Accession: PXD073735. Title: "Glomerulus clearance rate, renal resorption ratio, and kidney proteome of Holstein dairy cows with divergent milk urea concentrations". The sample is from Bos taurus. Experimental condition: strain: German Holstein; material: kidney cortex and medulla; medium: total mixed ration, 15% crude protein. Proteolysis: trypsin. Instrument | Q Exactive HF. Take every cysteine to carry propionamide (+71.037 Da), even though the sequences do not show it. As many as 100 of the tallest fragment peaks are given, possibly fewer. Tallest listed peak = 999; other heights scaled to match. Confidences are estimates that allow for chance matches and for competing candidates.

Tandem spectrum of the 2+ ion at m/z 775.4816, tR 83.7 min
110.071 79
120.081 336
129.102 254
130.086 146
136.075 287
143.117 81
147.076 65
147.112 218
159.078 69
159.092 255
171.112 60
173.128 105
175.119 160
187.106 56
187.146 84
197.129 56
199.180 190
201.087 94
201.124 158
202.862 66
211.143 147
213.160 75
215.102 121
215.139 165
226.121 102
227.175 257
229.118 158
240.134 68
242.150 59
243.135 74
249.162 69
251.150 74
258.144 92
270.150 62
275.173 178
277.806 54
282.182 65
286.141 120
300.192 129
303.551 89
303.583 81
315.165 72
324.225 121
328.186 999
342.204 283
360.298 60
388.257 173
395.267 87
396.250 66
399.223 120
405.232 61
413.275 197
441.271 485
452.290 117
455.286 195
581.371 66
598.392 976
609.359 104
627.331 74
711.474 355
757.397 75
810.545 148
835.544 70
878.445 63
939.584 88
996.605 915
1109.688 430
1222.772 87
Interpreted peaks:
- 147.112: y1
- 275.173: y2
- 388.257: y3
- 598.392: y5
- 711.474: y6
- 810.545: y7
- 939.584: y8
- 996.605: y9
- 1109.688: y10
- 1222.772: y11
- 215.102: b2
- 328.186: b3
- 441.271: b4
- 129.102: y1-H2O
- 130.086: y1-NH3
- 258.144: y2-NH3
- 581.371: y5-NH3
- 187.106: a2
- 300.192: a3
- 413.275: a4
- 143.117: int(LG-CO)
- 171.112: int(LG)
- 199.180: int(IL-CO)
- 201.124: int(DI-CO)
- 211.143: int(LP)
- 213.160: int(VL)
- 227.175: int(IL)
- 229.118: int(DI)
- 242.150: int(LQ)
- 286.141: int(GEV)
- 324.225: int(LPL)
- 342.204: int(DIL)
- 399.223: int(LGEV)
- 452.290: int(PLLQ)
- 455.286: int(DILL)
Candidate peptides:
1. VDILLGEVLPLLQK (prob. 99%)
Modified residues: none | Theoretical neutral mass: 1548.9491 Da | Error: -0.3 ppm | Bond coverage: 11 of 13 | Protein match: Acyl-coenzyme A oxidase (ACOX2, A0AAA9TCA5) | Position in protein: 299-312 | Protein's organism: Bos taurus | Residues the ladder does not order: V1-D2, P10-L11